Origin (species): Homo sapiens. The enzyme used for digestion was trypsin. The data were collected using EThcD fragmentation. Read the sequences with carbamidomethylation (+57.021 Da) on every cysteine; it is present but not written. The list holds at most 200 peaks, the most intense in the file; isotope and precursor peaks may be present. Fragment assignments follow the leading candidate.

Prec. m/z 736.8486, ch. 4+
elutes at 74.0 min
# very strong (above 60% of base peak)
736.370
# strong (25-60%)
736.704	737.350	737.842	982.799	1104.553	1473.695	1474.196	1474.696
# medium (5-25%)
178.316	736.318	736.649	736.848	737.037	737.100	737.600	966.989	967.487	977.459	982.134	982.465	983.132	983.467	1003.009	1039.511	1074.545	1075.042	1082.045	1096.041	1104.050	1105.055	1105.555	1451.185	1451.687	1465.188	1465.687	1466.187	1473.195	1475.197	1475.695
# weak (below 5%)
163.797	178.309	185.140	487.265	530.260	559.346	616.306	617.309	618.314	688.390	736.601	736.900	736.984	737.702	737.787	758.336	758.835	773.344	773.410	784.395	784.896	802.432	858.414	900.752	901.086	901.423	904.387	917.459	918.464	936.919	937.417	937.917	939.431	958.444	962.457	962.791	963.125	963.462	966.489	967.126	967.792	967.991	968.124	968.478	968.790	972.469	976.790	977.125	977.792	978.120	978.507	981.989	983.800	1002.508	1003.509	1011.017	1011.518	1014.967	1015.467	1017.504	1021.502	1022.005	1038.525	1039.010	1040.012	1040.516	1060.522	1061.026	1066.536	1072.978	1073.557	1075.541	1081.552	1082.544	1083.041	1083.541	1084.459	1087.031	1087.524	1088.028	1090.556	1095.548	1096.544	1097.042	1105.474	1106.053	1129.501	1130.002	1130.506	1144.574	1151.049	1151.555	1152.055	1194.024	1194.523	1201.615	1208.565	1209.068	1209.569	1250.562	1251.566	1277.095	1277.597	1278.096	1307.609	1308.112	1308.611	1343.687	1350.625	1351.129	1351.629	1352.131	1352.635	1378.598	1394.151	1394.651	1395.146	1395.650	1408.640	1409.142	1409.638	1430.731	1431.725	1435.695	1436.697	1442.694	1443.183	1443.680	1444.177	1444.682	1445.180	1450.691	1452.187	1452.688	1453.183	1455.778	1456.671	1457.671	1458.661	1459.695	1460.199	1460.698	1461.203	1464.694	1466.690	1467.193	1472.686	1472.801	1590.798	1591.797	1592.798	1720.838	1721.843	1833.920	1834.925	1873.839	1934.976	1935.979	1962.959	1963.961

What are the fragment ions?
530.260	z4
773.344	z6 +QD
904.387	z7 +M
1378.598	z11
758.336	z12^2 +H
936.919	z15^2 +QQT
1014.967	z16^2 +R
1129.501	z18^2 +ND
1194.024	z19^2 +E
1250.562	z20^2 +L
559.346	c5
688.390	c6 +E
802.432	c7 +N
917.459	c8 +D
1073.557	c9 +R
1201.615	c10 +Q
1430.731	c12 +QT
784.395	c13^2 +H
1021.502	c17^2
1087.031	c18^2 +M
1151.049	c19^2 +Q
1208.565	c20^2 +D
1277.095	c21^2 +H
1350.625	c22^2 +F
900.752	c22^3
1394.151	c23^2 +S
1873.839	z15+H
1038.525	b9-H2O
1039.511	b9-NH3
736.848	precursor^4
982.134	precursor^3
1472.686	precursor^2
758.835	z12^2 M+1
784.896	c13^2 M+1
901.086	c22^3 M+1
901.423	c22^3 M+2
918.464	c8 M+1
937.417	z15^2 M+1
937.917	z15^2 M+2
1015.467	z16^2 M+1
1022.005	c17^2 M+1
1040.516	b9-NH3 M+1
1087.524	c18^2 M+1
1088.028	c18^2 M+2
1130.002	z18^2 M+1
1130.506	z18^2 M+2
1151.555	c19^2 M+1
1152.055	c19^2 M+2
1194.523	z19^2 M+1
1209.068	c20^2 M+1
1209.569	c20^2 M+2
1277.597	c21^2 M+1
1278.096	c21^2 M+2
1351.129	c22^2 M+1
1351.629	c22^2 M+2
1352.131	c22^2 M+3
1394.651	c23^2 M+1
1395.146	c23^2 M+2
1395.650	c23^2 M+3
1431.725	c12 M+1
1473.195	precursor^2 M+1

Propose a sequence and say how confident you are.
  IDSLLENDRQQTHM[+15.9949]LDVMQDHFSR: 98%

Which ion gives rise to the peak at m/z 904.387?
The annotation at m/z 904.387 is z7, which stands for the last 7 residues (MQDHFSR), charge 1+.